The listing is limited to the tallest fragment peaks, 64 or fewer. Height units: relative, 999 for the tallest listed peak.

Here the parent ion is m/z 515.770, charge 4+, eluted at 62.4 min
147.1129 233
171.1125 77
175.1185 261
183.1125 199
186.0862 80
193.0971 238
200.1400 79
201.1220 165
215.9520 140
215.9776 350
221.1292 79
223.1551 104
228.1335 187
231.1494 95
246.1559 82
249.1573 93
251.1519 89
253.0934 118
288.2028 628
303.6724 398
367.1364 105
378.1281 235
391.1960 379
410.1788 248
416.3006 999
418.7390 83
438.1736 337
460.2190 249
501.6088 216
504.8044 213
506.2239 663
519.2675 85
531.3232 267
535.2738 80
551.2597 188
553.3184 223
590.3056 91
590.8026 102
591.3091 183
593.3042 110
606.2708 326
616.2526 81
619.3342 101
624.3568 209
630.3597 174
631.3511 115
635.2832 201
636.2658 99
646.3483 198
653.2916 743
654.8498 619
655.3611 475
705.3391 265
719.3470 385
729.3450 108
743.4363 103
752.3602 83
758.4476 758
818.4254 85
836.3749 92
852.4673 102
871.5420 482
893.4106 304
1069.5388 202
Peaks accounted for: y(1) +K at 147.1129 | y(3) +LR at 416.3006 | y(4) +D at 531.3232 | y(6) +NL at 758.4476 | y(7) +I at 871.5420 | y(8)^2 +H at 504.8044 | y(10)^2 +ND at 619.3342 | y(11)^2 +A at 654.8498 | b(3) +KFD at 391.1960 | b(4) +D at 506.2239 | b(5) +F at 653.2916 | b(6) +V at 752.3602 | y(3)-NH3^2 at 200.1400 | y(11)-NH3^2 at 646.3483 | b(5)-H2O at 635.2832 | b(5)-NH3 at 636.2658 | b(8)-H2O^2 at 460.2190 | int VA at 171.1125 | int AN at 186.0862 | int HI-CO at 223.1551 | int IN at 228.1335 | int HI at 251.1519 | int DH at 253.0934 | int NDH at 367.1364 | int FDD at 378.1281 | int ANDH at 438.1736
Potential peptides:
* KFDDFVANDHINLDLRK (confidence 99%)
Modifications: none | Elemental formula: C92H142N26O28 | Calculated monoisotopic mass: 2059.0487 Da | Matched intensity: 51% | Protein: ABC transporter ATP-binding protein (IGS65_002670, A0AAX1K4I4) | Protein's organism: Streptococcus mutans

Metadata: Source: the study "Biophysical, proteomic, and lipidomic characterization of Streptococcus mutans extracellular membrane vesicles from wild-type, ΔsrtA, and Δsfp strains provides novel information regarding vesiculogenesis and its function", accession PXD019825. Derived from Streptococcus mutans serotype C. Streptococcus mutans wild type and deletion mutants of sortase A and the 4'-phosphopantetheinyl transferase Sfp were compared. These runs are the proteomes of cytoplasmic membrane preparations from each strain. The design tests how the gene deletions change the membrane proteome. The sample: material: cytoplasmic membrane; medium: Terleckyj defined medium; genotype: wild type. Proteolytic enzyme: trypsin. The data come from Q Exactive HF.